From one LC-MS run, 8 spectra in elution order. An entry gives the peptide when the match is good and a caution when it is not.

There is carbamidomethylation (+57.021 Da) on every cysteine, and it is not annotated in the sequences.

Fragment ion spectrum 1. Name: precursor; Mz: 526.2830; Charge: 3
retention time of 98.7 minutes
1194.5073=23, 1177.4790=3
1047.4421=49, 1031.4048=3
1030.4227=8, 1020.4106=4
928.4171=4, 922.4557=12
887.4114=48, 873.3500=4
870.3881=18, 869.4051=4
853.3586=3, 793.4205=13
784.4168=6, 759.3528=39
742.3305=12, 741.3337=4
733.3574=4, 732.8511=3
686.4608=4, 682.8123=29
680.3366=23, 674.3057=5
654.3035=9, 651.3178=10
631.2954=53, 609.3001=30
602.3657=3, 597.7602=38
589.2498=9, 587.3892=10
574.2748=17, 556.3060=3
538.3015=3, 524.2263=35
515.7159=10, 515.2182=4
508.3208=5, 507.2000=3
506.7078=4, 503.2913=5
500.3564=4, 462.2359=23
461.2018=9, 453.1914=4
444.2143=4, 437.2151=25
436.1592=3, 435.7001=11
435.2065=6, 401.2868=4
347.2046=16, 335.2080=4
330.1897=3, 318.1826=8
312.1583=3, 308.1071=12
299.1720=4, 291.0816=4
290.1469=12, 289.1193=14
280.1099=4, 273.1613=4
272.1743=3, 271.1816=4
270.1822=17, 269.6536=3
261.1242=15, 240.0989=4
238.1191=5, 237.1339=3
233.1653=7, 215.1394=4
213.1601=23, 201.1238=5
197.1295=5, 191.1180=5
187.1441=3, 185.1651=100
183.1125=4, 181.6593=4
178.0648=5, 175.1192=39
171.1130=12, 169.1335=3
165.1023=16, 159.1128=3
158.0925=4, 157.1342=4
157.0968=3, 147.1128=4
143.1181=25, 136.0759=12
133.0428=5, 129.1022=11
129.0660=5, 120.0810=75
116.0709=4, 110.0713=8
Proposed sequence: VAIGQSVELAFDTAR, probability 99%
Interpreted peaks: 120.0810 = imm. F; 175.1192 = y1; 609.3001 = y5; 143.1181 = a2; 462.2359 = y4; 680.3366 = y6; 165.1023 = y3-H2O++; 347.2046 = y3; 793.4205 = y7; 922.4557 = y8; 171.1130 = b2; 784.4168 = b8; 158.0925 = y1-NH3; 299.1720 = IGQ internal; 538.3015 = b6-H2O; 556.3060 = b6
Likely co-fragmented peptide: LVGLFCQQGHFDR (3+), giving 213.1601 = b2; 270.1822 = b3; 290.1469 = y2; 437.2151 = y3; 574.2748 = y4; 631.2954 = y5; 759.3528 = y6; 887.4114 = y7; 1047.4421 = y8; 1194.5073 = y9

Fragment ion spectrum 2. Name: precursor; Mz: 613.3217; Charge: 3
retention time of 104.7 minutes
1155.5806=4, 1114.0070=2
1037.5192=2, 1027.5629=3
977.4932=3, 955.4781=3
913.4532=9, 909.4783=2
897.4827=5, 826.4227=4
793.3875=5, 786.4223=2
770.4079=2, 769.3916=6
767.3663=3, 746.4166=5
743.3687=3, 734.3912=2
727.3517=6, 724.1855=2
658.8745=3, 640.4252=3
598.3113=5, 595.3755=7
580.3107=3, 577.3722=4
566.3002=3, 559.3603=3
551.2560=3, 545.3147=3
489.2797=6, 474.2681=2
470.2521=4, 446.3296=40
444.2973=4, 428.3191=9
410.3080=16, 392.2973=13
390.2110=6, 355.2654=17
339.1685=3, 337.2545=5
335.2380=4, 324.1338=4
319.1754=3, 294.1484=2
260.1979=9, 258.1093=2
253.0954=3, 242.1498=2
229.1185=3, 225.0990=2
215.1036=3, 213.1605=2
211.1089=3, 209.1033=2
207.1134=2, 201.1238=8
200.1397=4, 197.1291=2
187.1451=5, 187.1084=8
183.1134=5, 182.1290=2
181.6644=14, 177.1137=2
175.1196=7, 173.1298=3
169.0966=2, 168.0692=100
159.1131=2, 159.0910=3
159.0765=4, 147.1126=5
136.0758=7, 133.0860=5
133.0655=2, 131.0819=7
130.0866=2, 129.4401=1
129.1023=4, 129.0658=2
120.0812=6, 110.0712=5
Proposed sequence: QVGAEVVSLWHADADLK, probability 90%
Interpreted peaks: 260.1979 = y2; 769.3916 = y7; 110.0712 = imm. H; 147.1126 = y1; 200.1397 = a2; 1155.5806 = y10; 129.1023 = y1-H2O; 159.0910 = imm. W; 211.1089 = b2-NH3; 566.3002 = b6-H2O; 955.4781 = y8; 339.1685 = b4-NH3; 770.4079 = b8; 130.0866 = y1-NH3
Likely co-fragmented peptide: SATFAVHAPFAYGTLSVEQGTHR (4+), giving 159.0765 = b2; 175.1196 = y1; 470.2521 = y4; 598.3113 = y5; 727.3517 = y6; 826.4227 = y7; 913.4532 = y8

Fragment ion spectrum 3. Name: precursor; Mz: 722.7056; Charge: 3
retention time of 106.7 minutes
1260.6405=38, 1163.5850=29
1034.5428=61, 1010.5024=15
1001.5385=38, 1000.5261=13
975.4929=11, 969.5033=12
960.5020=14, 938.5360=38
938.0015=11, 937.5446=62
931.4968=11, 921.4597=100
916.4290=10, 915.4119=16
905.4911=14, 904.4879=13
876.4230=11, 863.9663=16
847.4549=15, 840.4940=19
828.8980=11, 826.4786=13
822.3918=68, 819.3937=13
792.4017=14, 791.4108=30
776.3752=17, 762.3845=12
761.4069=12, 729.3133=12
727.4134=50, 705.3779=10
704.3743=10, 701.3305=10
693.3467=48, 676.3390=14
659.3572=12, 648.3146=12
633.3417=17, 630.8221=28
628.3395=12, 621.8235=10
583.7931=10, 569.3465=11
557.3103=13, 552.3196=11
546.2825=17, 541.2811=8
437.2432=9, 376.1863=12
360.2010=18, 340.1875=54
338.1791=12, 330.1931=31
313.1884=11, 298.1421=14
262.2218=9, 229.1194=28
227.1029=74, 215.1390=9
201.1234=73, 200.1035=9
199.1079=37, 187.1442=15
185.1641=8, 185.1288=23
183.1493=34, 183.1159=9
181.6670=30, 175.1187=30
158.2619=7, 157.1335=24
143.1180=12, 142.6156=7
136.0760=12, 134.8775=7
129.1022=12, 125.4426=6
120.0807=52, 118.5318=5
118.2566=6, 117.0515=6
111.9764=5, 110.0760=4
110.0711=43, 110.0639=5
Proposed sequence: DLFSEHVSLHPLSAPM(ox)TLR, probability 99%
Interpreted peaks: 201.1234 = a2; 937.5446 = y9-CH4SO; 120.0807 = imm. F; 727.4134 = y7-CH4SO; 110.0711 = imm. H; 1001.5385 = y9; 175.1187 = y1; 791.4108 = y7; 229.1194 = b2; 840.4940 = y8-CH4SO; 633.3417 = y5; 915.4119 = b8; 1010.5024 = b9-H2O; 905.4911 = y8 isotope; 960.5020 = y17-H2O++; 904.4879 = y8; 969.5033 = y17++; 376.1863 = b3; 729.3133 = b6; 338.1791 = SLH internal; 704.3743 = y6
Likely co-fragmented peptide: IAPEIVEFWQGR (2+), giving 185.1288 = b2; 360.2010 = y3; 693.3467 = y5; 822.3918 = y6; 921.4597 = y7; 1034.5428 = y8; 1163.5850 = y9; 1260.6405 = y10

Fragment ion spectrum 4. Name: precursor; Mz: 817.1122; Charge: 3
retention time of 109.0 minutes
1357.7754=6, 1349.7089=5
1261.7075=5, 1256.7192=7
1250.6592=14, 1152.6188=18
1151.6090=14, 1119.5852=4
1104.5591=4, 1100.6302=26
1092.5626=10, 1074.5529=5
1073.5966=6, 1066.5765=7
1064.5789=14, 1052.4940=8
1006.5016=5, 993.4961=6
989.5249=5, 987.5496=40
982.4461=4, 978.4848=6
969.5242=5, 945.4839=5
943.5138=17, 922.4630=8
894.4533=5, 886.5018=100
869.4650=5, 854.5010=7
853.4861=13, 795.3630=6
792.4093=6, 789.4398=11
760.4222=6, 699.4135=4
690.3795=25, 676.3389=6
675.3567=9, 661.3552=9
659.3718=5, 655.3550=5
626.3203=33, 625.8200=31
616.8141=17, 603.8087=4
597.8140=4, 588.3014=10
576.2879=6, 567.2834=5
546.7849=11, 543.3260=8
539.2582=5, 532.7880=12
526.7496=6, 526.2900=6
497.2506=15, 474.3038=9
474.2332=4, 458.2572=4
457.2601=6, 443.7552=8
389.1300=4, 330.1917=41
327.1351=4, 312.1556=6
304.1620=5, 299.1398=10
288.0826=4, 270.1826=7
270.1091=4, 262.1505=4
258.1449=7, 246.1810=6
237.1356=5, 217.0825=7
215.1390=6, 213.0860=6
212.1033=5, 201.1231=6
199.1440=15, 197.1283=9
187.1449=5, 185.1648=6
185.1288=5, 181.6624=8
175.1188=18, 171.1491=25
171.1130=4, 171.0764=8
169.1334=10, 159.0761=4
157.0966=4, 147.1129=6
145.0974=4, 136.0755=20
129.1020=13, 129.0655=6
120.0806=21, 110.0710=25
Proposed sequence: VVAFTHHSNVTGVLTPVSELVSR, probability 99%
Interpreted peaks: 886.5018 = y8; 987.5496 = y9; 626.3203 = b12++ isotope; 625.8200 = b12++; 1100.6302 = y10; 110.0710 = imm. H; 690.3795 = y6; 171.1491 = a2; 120.0806 = imm. F; 175.1188 = y1; 616.8141 = b12-H2O++; 497.2506 = b9++; 199.1440 = b2; 129.1020 = GV-CO internal; 789.4398 = y7; 546.7849 = b10++; 169.1334 = PV-CO internal; 1092.5626 = b10; 588.3014 = b11-H2O++; 474.3038 = y4; 675.3567 = b13++; 197.1283 = PV internal; 443.7552 = y8++; 258.1449 = VTG internal; 270.1826 = b3; 217.0825 = SE internal; 1256.7192 = y12; 201.1231 = VT internal; 215.1390 = LT internal; 792.4093 = b7; 526.2900 = PVSEL internal; 993.4961 = b9; 1357.7754 = y13; 969.5242 = y9-H2O; 1349.7089 = b13; 655.3550 = b6; 187.1449 = LT-CO internal; 869.4650 = y8-NH3; 1074.5529 = b10-H2O; 159.0761 = TG internal; 157.0966 = GV internal; 171.1130 = VA internal; 262.1505 = y2

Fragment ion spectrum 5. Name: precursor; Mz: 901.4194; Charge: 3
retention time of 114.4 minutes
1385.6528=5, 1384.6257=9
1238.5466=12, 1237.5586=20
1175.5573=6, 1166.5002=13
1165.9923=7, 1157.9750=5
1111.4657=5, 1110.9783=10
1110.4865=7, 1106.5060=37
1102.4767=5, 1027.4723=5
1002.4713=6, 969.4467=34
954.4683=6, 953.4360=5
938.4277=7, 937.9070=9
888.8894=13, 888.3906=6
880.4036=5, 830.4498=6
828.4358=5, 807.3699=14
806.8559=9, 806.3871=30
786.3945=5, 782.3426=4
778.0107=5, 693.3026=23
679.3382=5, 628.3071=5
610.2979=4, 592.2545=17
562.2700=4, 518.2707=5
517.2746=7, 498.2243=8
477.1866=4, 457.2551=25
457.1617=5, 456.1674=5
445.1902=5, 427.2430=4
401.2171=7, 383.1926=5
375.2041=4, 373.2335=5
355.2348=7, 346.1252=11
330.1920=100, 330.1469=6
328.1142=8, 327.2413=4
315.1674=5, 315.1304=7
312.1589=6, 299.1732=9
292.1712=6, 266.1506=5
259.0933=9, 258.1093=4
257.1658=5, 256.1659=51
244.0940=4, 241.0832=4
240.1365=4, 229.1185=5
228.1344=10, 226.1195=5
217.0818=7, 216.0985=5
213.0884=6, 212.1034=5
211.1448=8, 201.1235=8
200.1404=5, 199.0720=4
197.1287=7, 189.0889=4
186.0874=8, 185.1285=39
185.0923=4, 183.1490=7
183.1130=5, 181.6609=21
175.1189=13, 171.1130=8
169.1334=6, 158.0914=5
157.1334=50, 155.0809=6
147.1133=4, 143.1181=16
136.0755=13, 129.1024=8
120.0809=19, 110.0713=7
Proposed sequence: AIAVQSEEVYNNFMHYLTGCAER, probability 99%
Interpreted peaks: 256.1659 = b3; 157.1334 = a2; 185.1285 = b2; 1106.5060 = y9; 969.4467 = y8; 806.3871 = y7; 693.3026 = y6; 1237.5586 = y10; 120.0809 = imm. F; 592.2545 = y5; 143.1181 = AV-CO internal; 175.1189 = y1; 136.0755 = imm. Y; 1166.5002 = y19-NH3++ isotope; 346.1252 = SEE internal; 1110.9783 = y18++ isotope; 228.1344 = VQ internal; 1384.6257 = y11; 259.0933 = EE internal; 806.8559 = y13++; 937.9070 = y15++; 299.1732 = AVQ internal; 171.1130 = AV internal; 201.1235 = EV-CO internal; 328.1142 = SEE-H2O internal; 110.0713 = imm. H; 217.0818 = SE internal; 1165.9923 = y19-NH3++; 355.2348 = b4; 1110.4865 = y18++; 888.3906 = y14++; 229.1185 = EV internal; 158.0914 = y1-NH3; 216.0985 = QS internal; 315.1674 = VQS internal; 200.1404 = VQ-CO internal; 241.0832 = EE-H2O internal; 199.0720 = SE-H2O internal; 189.0889 = SE-CO internal; 375.2041 = y3; 327.2413 = a4

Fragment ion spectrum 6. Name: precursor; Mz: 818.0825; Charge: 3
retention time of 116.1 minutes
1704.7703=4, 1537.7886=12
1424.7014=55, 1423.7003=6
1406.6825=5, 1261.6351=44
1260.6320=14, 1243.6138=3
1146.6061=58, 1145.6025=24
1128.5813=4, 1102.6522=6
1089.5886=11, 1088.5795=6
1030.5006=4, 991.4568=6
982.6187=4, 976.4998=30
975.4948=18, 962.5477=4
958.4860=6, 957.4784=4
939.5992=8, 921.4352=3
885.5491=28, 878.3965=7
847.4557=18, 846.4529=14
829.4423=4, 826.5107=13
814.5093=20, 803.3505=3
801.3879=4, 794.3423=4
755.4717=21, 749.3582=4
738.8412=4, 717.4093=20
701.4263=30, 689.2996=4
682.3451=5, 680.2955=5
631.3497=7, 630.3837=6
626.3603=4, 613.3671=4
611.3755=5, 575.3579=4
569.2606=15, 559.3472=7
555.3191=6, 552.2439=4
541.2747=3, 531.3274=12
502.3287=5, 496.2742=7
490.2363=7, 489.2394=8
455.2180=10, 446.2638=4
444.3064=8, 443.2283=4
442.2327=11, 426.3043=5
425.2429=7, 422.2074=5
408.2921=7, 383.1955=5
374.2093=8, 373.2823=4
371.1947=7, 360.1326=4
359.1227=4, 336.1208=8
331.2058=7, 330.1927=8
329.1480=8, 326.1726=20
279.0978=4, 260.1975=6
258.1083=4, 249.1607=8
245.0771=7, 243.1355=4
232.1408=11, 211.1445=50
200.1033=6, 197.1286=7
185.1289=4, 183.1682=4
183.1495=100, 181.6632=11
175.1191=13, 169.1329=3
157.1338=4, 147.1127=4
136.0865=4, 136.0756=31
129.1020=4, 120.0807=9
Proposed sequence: LGYQESAELCAQYLAPVLDAIK, probability 70%; or LGYQESAELCAQYLAPVLDALK, probability 15%
Mass alone cannot separate the I and L versions.
Interpreted peaks (top candidate): 136.0756 = imm. Y; 755.4717 = y7; 826.5107 = y8; 939.5992 = y9; 878.3965 = b8; 559.3472 = y5; 991.4568 = b9; 1102.6522 = y10; 260.1975 = y2; 147.1127 = y1; 749.3582 = b7; 446.2638 = y4; 129.1020 = y1-H2O
Likely co-fragmented peptide: GGNPLFQSHM(ox)WDGSAVPIDENLAIAQELLK (4+), giving 373.2823 = y3; 502.3287 = y4; 630.3837 = y5; 701.4263 = y6; 814.5093 = y7; 885.5491 = y8

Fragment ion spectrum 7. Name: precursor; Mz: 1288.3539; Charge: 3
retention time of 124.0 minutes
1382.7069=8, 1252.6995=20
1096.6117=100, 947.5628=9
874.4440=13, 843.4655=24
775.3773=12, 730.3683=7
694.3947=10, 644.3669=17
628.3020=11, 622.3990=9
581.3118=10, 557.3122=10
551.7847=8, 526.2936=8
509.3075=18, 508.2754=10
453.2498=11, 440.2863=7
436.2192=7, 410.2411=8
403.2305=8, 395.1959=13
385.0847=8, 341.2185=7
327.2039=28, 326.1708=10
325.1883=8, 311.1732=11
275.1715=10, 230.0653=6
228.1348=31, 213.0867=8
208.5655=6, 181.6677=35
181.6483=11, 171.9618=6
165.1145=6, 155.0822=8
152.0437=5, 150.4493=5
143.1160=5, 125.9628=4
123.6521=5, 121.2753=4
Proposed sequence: VQVLPDLSIPGYPNVFVVGDMAAVEGVPGVAQGAIQGAK, probability 60%
Interpreted peaks: 1096.6117 = y12; 228.1348 = b2; 327.2039 = b3; 843.4655 = y9; 1252.6995 = y14; 644.3669 = y7; 311.1732 = PNV internal; 557.3122 = PNVFV internal; 275.1715 = y3; 326.1708 = LPD internal; 947.5628 = b9-H2O; 213.0867 = PD internal; 403.2305 = y4; 325.1883 = PGVA internal; 155.0822 = PG internal; 341.2185 = QVL internal; 440.2863 = b4

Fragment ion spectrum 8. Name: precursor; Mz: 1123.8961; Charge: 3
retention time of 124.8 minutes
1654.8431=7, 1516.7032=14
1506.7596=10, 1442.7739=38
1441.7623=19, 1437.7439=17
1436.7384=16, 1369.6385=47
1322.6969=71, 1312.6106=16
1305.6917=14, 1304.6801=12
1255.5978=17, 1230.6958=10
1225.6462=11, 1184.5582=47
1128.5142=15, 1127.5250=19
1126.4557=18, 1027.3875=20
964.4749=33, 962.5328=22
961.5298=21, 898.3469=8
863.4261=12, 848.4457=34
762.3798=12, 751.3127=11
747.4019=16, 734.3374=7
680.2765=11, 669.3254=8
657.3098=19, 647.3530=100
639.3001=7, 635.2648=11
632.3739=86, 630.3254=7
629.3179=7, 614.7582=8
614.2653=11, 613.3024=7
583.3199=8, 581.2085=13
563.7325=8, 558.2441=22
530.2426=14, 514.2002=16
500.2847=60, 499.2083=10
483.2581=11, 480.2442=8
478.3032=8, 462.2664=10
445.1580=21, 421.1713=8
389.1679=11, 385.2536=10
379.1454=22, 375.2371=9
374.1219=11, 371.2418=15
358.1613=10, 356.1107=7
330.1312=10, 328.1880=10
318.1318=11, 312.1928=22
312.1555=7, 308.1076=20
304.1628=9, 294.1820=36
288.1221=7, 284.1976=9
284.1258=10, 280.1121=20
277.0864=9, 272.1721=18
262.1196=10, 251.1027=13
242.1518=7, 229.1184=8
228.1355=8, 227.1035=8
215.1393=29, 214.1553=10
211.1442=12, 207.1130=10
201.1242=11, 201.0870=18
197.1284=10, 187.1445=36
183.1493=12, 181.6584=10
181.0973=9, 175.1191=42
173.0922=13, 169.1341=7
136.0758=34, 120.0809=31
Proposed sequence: AEEDLVVDYAGEPLTIAFNPTYLTDGLSSLR, probability 99%
Interpreted peaks: 632.3739 = y6; 1322.6969 = y12; 175.1191 = y1; 294.1820 = PLT-H2O internal; 848.4457 = y8; 136.0758 = imm. Y; 120.0809 = imm. F; 962.5328 = y9 isotope; 558.2441 = b5; 312.1928 = PLT internal; 445.1580 = b4; 961.5298 = y9; 657.3098 = b6; 201.0870 = b2; 1437.7439 = y13 isotope; 747.4019 = y7; 1436.7384 = y13; 530.2426 = a5; 1305.6917 = y12-H2O isotope; 173.0922 = a2; 1304.6801 = y12-H2O; 1225.6462 = y11; 374.1219 = EED internal; 462.2664 = y4; 284.1258 = GEP internal; 330.1312 = b3; 358.1613 = EDL internal; 328.1880 = DLV internal; 375.2371 = y3; 421.1713 = YAGE internal; 1654.8431 = y15; 629.3179 = a6; 356.1107 = EED-H2O internal; 639.3001 = b6-H2O
Likely co-fragmented peptide: CFASDVAM(ox)EVTTDAVQLFGGAGYTTDFPVER (3+), giving 304.1628 = y2; 308.1076 = b2; 379.1454 = b3; 500.2847 = y4; 647.3530 = y5; 680.2765 = b6; 751.3127 = b7; 762.3798 = y6; 863.4261 = y7; 898.3469 = b8; 964.4749 = y8; 1027.3875 = b9; 1126.4557 = b10; 1184.5582 = y10; 1255.5978 = y11; 1312.6106 = y12; 1369.6385 = y13; 1516.7032 = y14

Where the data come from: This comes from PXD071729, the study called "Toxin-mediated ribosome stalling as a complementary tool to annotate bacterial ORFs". Species sampled: Mycobacterium tuberculosis H37Rv. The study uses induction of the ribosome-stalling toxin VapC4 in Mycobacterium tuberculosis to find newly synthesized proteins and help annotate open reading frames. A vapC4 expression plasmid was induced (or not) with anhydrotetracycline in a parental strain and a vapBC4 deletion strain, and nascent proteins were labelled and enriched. Cultures induced with anhydrotetracycline 36 h, labelled with azidohomoalanine 12 h; newly synthesized proteins captured on alkyne click-chemistry resin, on-column trypsin digestion; label-free LC-MS/MS on Orbitrap Eclipse. The enzyme used for digestion was trypsin. Instrument used: Orbitrap Eclipse.